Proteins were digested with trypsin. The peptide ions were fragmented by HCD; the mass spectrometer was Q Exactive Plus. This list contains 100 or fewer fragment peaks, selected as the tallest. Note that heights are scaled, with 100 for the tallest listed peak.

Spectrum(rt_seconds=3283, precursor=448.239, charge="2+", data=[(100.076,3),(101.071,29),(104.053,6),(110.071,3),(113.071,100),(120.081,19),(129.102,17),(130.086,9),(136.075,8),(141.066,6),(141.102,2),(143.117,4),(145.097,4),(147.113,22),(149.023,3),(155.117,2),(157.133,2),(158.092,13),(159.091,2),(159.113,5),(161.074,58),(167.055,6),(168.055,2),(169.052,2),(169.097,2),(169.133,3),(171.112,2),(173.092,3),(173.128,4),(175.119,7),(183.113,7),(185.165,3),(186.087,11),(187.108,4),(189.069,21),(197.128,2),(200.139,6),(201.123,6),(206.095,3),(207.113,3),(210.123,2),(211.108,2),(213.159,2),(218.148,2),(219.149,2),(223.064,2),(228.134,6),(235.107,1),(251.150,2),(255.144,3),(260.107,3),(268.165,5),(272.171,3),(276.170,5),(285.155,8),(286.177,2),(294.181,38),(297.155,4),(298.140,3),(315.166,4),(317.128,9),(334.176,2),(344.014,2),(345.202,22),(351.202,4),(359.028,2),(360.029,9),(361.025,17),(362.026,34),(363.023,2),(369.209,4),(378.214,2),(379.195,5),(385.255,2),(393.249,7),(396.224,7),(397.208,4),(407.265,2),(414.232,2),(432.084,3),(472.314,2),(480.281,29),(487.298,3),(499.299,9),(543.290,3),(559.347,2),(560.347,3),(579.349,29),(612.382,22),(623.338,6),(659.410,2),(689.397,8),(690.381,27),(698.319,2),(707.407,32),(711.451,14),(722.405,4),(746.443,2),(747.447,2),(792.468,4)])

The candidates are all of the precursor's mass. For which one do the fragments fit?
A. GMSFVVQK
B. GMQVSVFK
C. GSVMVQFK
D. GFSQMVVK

Option B, GMQVSVFK. Matched ions (b and y): 3 for A, 8 for B, 2 for C and 1 for D.

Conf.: 99%
Peak identities:
  147.113 y(1) +K
  294.181 y(2) +F
  393.249 y(3) +V
  480.281 y(4) +S
  579.349 y(5) +V
  707.407 y(6) +Q
  189.069 b(2) +GM
  317.128 b(3) +Q
  129.102 y(1)-H2O
  130.086 y(1)-NH3
  276.170 y(2)-H2O
  689.397 y(6)-H2O
  690.381 y(6)-NH3
  345.202 y(6)-H2O 2+
  161.074 a(2)
  268.165 internal VSV-H2O
  286.177 internal VSV
  297.155 internal QVS-H2O
  315.166 internal QVS
  334.176 internal SVF
  414.232 internal QVSV
  101.071 immonium Q
  104.053 immonium M
  120.081 immonium F
Looks chimeric with: NAVINLPR, charge 2, m/z 448.77; its peaks: y(1) 175.119, b(2) 186.087, y(2) 272.171, b(3) 285.155, y(3) 385.255, y(4) 499.299, y(5) 612.382, y(6) 711.451